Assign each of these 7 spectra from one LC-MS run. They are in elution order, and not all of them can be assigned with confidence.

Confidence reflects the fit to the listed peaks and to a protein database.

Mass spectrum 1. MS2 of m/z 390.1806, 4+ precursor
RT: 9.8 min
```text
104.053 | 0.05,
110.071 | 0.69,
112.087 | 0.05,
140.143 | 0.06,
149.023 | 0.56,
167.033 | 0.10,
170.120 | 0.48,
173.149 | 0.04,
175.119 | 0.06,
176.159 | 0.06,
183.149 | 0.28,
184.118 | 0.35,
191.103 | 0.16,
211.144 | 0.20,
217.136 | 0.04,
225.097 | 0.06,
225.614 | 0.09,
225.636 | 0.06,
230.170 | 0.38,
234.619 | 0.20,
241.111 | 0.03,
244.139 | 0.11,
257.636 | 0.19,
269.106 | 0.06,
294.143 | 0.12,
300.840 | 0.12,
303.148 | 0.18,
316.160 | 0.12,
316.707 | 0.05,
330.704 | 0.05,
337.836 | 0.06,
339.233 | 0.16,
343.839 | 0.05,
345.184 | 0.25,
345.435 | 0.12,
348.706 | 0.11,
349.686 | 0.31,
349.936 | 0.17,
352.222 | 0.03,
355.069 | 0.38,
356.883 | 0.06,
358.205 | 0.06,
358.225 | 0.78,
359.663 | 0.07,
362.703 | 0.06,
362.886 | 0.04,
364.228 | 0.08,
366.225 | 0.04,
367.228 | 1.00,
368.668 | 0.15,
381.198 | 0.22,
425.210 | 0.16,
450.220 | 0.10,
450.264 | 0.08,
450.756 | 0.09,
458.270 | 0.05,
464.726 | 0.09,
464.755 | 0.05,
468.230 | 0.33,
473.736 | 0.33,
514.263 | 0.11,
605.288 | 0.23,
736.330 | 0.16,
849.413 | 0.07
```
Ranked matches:
* (tmt)-HM(ox)PLMHSHS(ph)R (near certain)
Protein: SH3 and multiple ankyrin repeat domains protein 3 isoform X1 (shank3a, A0AC58HWG2); Position in protein: 531-540; Measured neutral mass: 1556.693 Da
Assigned peaks: 367.228 is b1, 110.071 is immonium H, 230.170 is cleaved tag, 184.118 is b1(2+), 473.736 is y8-H3PO4(2+), 468.230 is y4-H3PO4, 183.149 is int. PL-CO, 605.288 is y5-H3PO4, 381.198 is y3-H3PO4, 211.144 is int. PL, 234.619 is y4-H3PO4(2+), 257.636 is b2(2+), 303.148 is y5-H3PO4(2+), 425.210 is y7-H3PO4(2+), 339.233 is a1, 736.330 is y6-H3PO4, 191.103 is y3-H3PO4(2+), 368.668 is y6-H3PO4(2+), 514.263 is b2, 244.139 is y2-H3PO4, 450.264 is b2-CH4SO, 849.413 is y7-H3PO4, 269.106 is int. MH, 362.703 is b4(2+), 175.119 is y1, 225.097 is int. HS, 112.087 is immonium R-NH3, 104.053 is immonium M, 241.111 is int. MH-CO

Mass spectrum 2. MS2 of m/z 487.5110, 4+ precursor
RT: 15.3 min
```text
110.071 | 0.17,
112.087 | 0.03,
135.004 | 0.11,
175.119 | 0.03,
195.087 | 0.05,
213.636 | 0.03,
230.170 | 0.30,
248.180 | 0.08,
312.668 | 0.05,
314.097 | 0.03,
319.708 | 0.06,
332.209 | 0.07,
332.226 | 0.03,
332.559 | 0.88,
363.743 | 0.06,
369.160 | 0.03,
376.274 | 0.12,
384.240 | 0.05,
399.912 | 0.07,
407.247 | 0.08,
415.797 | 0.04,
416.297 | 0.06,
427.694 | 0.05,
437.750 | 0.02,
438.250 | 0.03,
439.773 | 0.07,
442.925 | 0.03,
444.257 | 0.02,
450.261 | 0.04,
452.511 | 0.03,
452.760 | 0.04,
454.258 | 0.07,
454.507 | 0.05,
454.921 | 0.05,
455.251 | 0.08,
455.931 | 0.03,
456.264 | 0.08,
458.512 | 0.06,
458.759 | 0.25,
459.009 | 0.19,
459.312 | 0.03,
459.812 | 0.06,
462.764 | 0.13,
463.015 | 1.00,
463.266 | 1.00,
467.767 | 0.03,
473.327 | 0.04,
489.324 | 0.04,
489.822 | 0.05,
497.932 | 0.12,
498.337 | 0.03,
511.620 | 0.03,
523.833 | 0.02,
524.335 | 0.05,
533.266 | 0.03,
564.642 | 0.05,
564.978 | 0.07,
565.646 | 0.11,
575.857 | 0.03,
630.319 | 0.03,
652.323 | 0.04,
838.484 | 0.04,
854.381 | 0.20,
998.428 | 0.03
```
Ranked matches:
* (tmt)-SHS(ph)ESDIRPRPK(tmt) (toss-up)
* (tmt)-SHSES(ph)DIRPRPK(tmt) (long shot)
* (tmt)-S(ph)HSESDIRPRPK(tmt) (long shot)
Protein: Uncharacterized protein hyls1 isoform X1 (hyls1, A0A8M3AXF2); Position in protein: 939-950; Measured neutral mass: 1946.015 Da
Assigned peaks (first sequence): 463.015 is parent-H3PO4(4+), 463.266 is parent-H3PO4(4+) M+1, 332.559 is y6(3+), 230.170 is cleaved tag, 854.381 is b6-H3PO4, 110.071 is immonium H, 376.274 is y1, 399.912 is y8(3+), 454.258 is b2, 363.743 is y4(2+), 427.694 is b6-H3PO4(2+), 489.822 is y6-NH3(2+), 652.323 is b4-H3PO4, 473.327 is y2, 112.087 is immonium R-NH3, 498.337 is y6(2+), 442.925 is y9(3+)

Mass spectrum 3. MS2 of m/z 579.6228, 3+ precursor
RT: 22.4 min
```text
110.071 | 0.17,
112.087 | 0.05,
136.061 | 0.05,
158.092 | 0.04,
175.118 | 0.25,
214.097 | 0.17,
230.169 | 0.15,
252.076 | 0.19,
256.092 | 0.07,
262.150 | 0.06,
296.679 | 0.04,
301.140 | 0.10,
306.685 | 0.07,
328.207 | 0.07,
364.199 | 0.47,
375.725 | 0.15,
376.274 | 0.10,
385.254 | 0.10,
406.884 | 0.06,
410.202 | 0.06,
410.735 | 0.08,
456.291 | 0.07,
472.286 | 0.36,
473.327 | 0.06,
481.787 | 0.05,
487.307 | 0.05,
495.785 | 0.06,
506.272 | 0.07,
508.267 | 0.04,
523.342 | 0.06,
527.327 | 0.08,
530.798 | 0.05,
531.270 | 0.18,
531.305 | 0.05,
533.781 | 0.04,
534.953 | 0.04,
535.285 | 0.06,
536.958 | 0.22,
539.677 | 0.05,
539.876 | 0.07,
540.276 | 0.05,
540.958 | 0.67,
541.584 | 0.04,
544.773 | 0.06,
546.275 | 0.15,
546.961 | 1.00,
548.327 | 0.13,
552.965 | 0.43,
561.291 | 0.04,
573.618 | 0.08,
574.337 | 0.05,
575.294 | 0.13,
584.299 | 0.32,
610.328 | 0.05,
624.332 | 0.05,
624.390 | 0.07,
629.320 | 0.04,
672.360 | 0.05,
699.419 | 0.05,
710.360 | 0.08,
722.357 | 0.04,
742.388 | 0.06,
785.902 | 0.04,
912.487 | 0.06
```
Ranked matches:
* (tmt)-RPEDLGNSS(ph)PLSR (very likely)
* (tmt)-RPEDLGNS(ph)SPLSR (long shot)
Protein: Wee1-like protein kinase (wee1, Q6DRI0); Position in protein: 62-74; Measured neutral mass: 1735.847 Da
Assigned peaks (first sequence): 546.961 is parent-H3PO4(3+), 364.199 is b4(2+), 472.286 is y4, 584.299 is b9-H3PO4(2+), 175.118 is y1, 230.169 is cleaved tag, 573.618 is parent-H2O(3+), 710.360 is b4-NH3, 306.685 is b3(2+), 506.272 is b7(2+), 262.150 is y2, 742.388 is y7-H3PO4, 912.487 is y9-H3PO4, 112.087 is immonium R-NH3, 158.092 is y1-NH3

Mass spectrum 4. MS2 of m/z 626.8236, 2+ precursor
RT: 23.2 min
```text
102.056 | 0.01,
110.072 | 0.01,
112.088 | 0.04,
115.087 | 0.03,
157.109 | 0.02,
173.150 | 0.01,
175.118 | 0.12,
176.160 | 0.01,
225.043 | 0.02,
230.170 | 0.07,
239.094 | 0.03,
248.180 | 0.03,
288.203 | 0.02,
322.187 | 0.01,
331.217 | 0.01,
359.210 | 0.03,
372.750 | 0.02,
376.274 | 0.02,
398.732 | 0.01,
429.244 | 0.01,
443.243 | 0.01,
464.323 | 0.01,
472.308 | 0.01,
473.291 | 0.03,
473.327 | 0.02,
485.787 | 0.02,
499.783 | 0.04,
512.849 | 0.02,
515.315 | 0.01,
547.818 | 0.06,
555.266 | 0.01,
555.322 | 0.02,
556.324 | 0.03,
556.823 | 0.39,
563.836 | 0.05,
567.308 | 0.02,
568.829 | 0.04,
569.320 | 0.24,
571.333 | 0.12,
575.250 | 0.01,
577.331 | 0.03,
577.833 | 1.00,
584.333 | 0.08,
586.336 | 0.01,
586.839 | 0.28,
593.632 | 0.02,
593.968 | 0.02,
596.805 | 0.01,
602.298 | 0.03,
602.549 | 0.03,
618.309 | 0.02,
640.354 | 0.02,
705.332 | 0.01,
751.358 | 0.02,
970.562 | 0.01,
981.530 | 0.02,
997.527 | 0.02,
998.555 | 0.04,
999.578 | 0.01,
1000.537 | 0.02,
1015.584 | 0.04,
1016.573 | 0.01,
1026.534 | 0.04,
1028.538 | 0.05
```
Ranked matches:
* (tmt)-ERS(ph)PWLR (near certain)
Protein: dual-specificity kinase (clk4a, E7F7P1); Position in protein: 7-13; Measured neutral mass: 1251.633 Da
Assigned peaks: 577.833 is parent-H3PO4(2+), 571.333 is y4, 175.118 is y1, 584.333 is b3-H3PO4, 230.170 is cleaved tag, 112.088 is immonium R-NH3, 359.210 is b1, 618.309 is parent-NH3(2+), 157.109 is y1-H2O, 640.354 is y5-H3PO4, 288.203 is y2, 102.056 is immonium E, 515.315 is b2, 331.217 is a1, 398.732 is y6-H3PO4(2+)

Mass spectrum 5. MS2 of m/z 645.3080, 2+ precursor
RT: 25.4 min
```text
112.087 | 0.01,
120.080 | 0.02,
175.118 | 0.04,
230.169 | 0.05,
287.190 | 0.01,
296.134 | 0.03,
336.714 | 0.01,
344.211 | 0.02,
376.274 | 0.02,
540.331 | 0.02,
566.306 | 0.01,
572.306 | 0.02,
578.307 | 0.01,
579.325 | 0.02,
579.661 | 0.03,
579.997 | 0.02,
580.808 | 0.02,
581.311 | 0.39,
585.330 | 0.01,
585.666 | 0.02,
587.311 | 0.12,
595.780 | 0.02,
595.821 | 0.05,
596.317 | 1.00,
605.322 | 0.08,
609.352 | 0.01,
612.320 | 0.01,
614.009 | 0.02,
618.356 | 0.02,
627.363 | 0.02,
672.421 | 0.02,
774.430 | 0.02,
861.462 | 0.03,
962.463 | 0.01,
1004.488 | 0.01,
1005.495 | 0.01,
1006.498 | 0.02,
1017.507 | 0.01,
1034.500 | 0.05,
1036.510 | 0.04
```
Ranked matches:
* (tmt)-GGPVSFSSS(ph)R (toss-up)
* (tmt)-GGPVSFSS(ph)SR (toss-up)
Protein: Myosin-10 isoform X1 (myh10, A0A8M3BA62); Position in protein: 1972-1981; Measured neutral mass: 1288.601 Da
Assigned peaks (first sequence): 596.317 is parent-H3PO4(2+), 230.169 is cleaved tag, 175.118 is y1, 861.462 is b7, 627.363 is b5, 120.080 is immonium F, 540.331 is b4, 774.430 is b6, 344.211 is b2, 609.352 is b5-H2O, 112.087 is immonium R-NH3, 287.190 is b1, 1017.507 is b9-H3PO4

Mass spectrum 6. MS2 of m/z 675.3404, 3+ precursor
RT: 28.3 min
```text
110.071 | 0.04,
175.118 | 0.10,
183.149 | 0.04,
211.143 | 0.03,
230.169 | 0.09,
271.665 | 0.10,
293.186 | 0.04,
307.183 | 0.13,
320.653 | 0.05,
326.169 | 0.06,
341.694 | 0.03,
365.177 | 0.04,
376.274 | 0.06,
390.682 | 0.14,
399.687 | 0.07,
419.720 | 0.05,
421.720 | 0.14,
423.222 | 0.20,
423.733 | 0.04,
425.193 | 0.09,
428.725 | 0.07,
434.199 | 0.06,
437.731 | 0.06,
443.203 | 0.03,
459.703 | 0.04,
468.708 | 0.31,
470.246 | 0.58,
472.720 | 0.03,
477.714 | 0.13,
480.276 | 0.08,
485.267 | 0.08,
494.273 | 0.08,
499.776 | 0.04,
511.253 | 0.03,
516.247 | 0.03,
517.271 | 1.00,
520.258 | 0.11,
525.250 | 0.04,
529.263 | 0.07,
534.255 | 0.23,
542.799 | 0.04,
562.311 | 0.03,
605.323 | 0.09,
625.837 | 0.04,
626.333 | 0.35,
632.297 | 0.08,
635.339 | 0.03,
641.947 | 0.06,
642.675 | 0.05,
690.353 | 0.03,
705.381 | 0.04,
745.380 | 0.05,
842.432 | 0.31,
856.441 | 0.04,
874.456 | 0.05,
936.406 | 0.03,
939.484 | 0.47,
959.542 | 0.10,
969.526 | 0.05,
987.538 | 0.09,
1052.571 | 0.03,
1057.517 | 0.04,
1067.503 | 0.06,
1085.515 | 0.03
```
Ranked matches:
* (tmt)-RSS(ph)ASSSLPPLDPASSR (toss-up)
* (tmt)-RS(ph)SASSSLPPLDPASSR (long shot)
Protein: cGMP-inhibited 3',5'-cyclic phosphodiesterase 3B isoform X1 (pde3b, A0AA70QNB0); Position in protein: 415-431; Measured neutral mass: 2022.999 Da
Assigned peaks (first sequence): 517.271 is y5, 470.246 is y9(2+), 939.484 is y9, 842.432 is y8, 534.255 is b8-H2O(2+), 423.222 is int. PPLD, 390.682 is b5-H2O(2+), 421.720 is y8(2+), 307.183 is b4-H3PO4(2+), 477.714 is b7-H2O(2+), 175.118 is y1, 271.665 is b3-H3PO4(2+), 987.538 is b8-H3PO4, 230.169 is cleaved tag, 632.297 is y6, 494.273 is b8-H3PO4(2+), 399.687 is b5(2+), 1067.503 is b8-H2O, 437.731 is b7-H3PO4(2+), 434.199 is b6-H2O(2+), 326.169 is int. PLD, 642.675 is parent-H3PO4(3+), 874.456 is b7-H3PO4, 320.653 is b3(2+), 745.380 is y7, 183.149 is int. LP-CO, 705.381 is b12-H3PO4(2+), 1057.517 is a8, 542.799 is b9-H3PO4(2+), 1085.515 is b8, 211.143 is int. LP, 443.203 is b6(2+), 1052.571 is y10

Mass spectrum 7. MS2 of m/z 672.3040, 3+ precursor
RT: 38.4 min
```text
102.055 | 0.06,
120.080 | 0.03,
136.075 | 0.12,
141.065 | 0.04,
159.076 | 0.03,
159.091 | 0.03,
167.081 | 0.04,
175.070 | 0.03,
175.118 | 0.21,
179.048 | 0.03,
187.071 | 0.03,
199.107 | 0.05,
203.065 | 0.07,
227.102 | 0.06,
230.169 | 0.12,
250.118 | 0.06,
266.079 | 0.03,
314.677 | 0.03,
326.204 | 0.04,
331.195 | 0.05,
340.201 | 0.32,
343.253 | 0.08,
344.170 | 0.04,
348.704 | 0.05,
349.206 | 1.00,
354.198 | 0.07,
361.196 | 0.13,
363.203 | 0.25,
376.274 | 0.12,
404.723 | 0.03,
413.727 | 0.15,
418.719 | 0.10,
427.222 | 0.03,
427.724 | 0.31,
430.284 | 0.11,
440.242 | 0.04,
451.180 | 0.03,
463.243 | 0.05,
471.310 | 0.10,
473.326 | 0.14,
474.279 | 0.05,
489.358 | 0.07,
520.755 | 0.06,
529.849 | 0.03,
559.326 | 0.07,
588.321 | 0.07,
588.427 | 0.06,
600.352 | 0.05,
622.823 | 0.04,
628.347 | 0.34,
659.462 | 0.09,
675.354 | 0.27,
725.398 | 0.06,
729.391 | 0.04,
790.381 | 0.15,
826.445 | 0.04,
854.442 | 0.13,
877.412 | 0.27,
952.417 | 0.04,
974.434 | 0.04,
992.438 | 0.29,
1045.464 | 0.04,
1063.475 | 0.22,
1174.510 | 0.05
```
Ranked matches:
* (tmt)-LSES(ph)PEADSDSNLWR (near certain)
Protein: Rho guanine nucleotide exchange factor 28 isoform X1 (arhgef28a, A0A8M6YYE7); Position in protein: 893-907; Measured neutral mass: 2013.890 Da
Assigned peaks: 628.347 is b4-H3PO4, 992.438 is y8, 675.354 is y5, 877.412 is y7, 1063.475 is y9, 175.118 is y1, 790.381 is y6, 854.442 is b6-H3PO4, 361.196 is y2, 230.169 is cleaved tag, 430.284 is b2, 343.253 is b1, 559.326 is b3, 588.321 is y4, 102.055 is immonium E, 725.398 is b5-H3PO4, 474.279 is y3, 1174.510 is y10-H2O, 344.170 is y2-NH3, 974.434 is y8-H2O, 1045.464 is y9-H2O, 952.417 is b6, 159.091 is immonium W

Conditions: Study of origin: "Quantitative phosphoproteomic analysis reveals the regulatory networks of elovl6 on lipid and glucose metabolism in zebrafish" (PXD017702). Taxon: Danio rerio. The sample: material: liver; extract: IMAC phosphopeptide enrichment; tmt mix: wild type and elovl6 knockout livers. The protease here was trypsin. The peptide ions were fragmented by HCD; the mass spectrometer was Q Exactive Plus.